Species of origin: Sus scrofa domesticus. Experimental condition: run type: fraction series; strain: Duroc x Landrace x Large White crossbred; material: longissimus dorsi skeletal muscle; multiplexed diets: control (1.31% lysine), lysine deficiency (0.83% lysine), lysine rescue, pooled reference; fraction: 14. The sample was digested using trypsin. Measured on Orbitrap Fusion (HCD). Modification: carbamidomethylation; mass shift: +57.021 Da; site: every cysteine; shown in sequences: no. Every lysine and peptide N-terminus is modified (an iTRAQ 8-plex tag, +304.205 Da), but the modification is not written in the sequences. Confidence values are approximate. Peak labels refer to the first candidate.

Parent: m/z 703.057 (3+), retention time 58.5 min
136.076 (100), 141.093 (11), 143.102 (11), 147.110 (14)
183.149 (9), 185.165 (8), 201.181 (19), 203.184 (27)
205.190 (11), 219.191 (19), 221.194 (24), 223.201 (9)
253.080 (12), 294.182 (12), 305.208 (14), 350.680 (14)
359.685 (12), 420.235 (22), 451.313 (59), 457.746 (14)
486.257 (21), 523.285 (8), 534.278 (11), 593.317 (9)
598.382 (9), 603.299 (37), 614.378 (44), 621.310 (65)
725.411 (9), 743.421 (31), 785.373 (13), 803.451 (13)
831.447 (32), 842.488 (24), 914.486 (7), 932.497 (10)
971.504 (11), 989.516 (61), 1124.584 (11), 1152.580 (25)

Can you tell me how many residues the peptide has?
A total of 14 residues.

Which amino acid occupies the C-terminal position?
Lysine (K).

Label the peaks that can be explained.
y1 +K (451.31), y2 +Y (614.38), y3 +E (743.42), y4 +V (842.49), b1 +D (420.24), b3 +GG (534.28), b4 +S (621.31), b6 +PI (831.45), b7 +T (932.50), b8 +G (989.52), b9 +Y (1152.58), y3-18 (725.41), b4-18 (603.30), b7-18 (914.49), b8-18 (971.50), a4 (593.32), a6 (803.45), a9 (1124.58), imm. Y (136.08)

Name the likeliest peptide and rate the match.
DGGSPITGYLVEYK
Probability correct: 0.99

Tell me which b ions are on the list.
b1, b3, b4, b6, b7, b8 and b9.

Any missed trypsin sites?
Count: 0.

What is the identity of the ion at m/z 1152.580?
m/z 1152.580, ion b9, the first 9 residues (DGGSPITGY), charge 1+.

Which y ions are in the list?
y1, y2, y3 and y4.